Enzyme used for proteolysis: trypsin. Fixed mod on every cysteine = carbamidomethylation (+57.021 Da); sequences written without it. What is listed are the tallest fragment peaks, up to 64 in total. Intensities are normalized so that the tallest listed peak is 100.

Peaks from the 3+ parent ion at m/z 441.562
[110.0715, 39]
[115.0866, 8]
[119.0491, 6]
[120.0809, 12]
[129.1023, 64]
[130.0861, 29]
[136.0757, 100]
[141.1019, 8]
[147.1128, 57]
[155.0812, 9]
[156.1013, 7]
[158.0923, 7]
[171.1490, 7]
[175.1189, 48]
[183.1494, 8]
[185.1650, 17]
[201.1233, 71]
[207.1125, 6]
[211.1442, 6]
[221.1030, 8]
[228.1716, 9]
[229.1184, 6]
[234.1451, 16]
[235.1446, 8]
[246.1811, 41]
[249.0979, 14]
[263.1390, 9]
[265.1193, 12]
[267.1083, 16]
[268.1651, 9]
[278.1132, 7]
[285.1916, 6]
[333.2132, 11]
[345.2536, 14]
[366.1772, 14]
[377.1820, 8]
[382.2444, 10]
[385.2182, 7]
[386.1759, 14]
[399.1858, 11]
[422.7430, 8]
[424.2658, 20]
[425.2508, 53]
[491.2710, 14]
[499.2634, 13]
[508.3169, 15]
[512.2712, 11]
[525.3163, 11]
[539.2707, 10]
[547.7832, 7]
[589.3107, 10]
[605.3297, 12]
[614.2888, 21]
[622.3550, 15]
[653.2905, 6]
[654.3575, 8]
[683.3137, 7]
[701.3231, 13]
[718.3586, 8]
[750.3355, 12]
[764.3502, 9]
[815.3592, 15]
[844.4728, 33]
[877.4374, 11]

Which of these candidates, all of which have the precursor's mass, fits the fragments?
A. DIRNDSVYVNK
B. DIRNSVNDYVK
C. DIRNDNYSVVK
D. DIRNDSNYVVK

DIRNDSNYVVK, candidate D. b and y ion matches: 8 for A, 6 for B, 8 for C and 12 for D.

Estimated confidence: 0.99
Matched peaks:
ion	m/z
y1	147.1128
y2	246.1811
y3	345.2536
y4	508.3169
y5	622.3550
y9++	547.7832
b2	229.1184
b3	385.2182
b4	499.2634
b5	614.2888
b6	701.3231
b7	815.3592
y1-H2O	129.1023
y1-NH3	130.0861
y2-H2O	228.1716
y5-NH3	605.3297
y9-NH3++	539.2707
b6-H2O	683.3137
b7-H2O++	399.1858
a2	201.1233
internal-YV-CO	235.1446
internal-YV	263.1390
internal-NY	278.1132
internal-NYV	377.1820
internal-RND	386.1759
imm. Y	136.0757